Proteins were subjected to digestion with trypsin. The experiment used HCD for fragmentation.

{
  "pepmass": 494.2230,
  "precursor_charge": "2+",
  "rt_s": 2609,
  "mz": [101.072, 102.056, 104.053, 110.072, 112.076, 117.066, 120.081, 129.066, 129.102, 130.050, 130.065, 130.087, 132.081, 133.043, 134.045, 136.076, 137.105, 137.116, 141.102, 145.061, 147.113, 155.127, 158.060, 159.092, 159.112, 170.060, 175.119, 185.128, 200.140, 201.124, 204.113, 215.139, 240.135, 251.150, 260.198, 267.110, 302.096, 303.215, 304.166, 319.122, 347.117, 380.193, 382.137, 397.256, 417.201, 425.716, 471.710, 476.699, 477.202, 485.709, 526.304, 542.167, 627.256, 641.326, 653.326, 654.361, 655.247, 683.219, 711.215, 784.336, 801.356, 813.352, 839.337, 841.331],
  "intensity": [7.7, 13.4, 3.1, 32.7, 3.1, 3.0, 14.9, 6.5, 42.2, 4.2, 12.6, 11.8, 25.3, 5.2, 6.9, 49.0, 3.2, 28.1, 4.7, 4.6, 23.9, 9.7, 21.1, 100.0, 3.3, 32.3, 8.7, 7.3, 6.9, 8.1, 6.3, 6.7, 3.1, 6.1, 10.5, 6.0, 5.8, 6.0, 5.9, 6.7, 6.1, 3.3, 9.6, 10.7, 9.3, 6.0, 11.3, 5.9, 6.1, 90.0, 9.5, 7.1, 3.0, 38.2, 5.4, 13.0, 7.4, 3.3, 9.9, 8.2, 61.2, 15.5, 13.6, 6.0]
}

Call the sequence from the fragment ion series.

Precursor at m/z 494.2230 and 2+, hence neutral mass 986.431 Da.

Start at 19.018 (water plus a proton) and follow the y series from the C-terminus:
y1 147.113: +128.095 = K
y2 260.198: +113.085 = L/I
y3 397.256: +137.058 = H
y4 526.304: +129.048 = E
y5 641.326: +115.022 = a mass that would fit D
y6 801.356: +160.030 = C(+57.02)
Step from the final y ion to the whole peptide (MH+): 186.08 = W

Beginning at a proton (1.007), read the b ions from the N-terminus:
b2 347.117: +346.110 = a gap consistent with C(+57.02) + W
b 841.331: +494.214 = residues not identified by this step
Gap between the last b ion and the whole peptide (MH+, less water): 128.10 = K

Reading, N- to C-terminus: WC[Carbamidomethyl](115.022 Da)EHLK (unresolved stretches are given as masses). Any L could be I.

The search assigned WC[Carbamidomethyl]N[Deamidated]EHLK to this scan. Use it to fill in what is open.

N[Deamidated] weighs 115.027, for the gap of 115.022.
The whole peptide comes to 986.428 Da, against 986.431 measured.

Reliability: 99%
Marked peaks:
ion	m/z
E immonium	102.056
H immonium	110.072
y(1)-H2O	129.102
y(1)-NH3	130.087
C(cam) immonium	133.043
y(1)	147.113
W immonium	159.092
internal-HL	251.150
y(2)	260.198
internal-EH	267.110
a(2)	319.122
b(2)	347.117
internal-EHL	380.193
internal-N[Deamidated]EH	382.137
y(3)	397.256
precursor-NH3++	485.709
y(4)	526.304
internal-C[Carbamidomethyl]N[Deamidated]EH	542.167
y(5)	641.326
b(5)-NH3	711.215
y(6)-NH3	784.336
y(6)	801.356
b(6)	841.331